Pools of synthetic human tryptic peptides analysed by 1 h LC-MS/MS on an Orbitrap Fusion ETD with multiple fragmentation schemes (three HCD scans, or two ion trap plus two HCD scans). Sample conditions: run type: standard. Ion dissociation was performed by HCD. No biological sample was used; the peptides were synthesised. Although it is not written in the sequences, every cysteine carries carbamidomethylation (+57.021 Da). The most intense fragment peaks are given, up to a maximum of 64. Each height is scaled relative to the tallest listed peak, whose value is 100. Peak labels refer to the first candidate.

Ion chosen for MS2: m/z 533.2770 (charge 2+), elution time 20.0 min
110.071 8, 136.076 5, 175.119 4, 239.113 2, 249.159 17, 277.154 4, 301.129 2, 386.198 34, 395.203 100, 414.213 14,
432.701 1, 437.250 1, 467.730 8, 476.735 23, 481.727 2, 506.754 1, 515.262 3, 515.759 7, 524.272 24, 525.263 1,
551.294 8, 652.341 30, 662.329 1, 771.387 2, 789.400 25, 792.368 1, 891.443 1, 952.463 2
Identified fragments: 175.119 (y1+) | 437.250 (y3+) | 551.294 (y4+) | 652.341 (y5+) | 789.400 (y6+) | 395.203 (y6++) | 952.463 (y7+) | 476.735 (y7++) | 277.154 (b2+) | 414.213 (b3+) | 515.262 (b4+) | 792.368 (b6+) | 891.443 (b7+) | 771.387 (y6-H2O+) | 386.198 (y6-H2O++) | 467.730 (y7-H2O++) | 249.159 (a2+) | 524.272 (precursor-H2O++) | 239.113 (int HT) | 301.129 (int YH) | 110.071 (imm(H)) | 136.076 (imm(Y))
Suggested sequence: LYHTNYVR
How sure: 0.99
Monoisotopic mass: 1064.5403 Da
Precursor error: -0.8 ppm
Matched intensity: 96%
Cleavages seen: 7 of 7
Neutral mass: 1064.539 Da
Order not fixed by the main ion series: none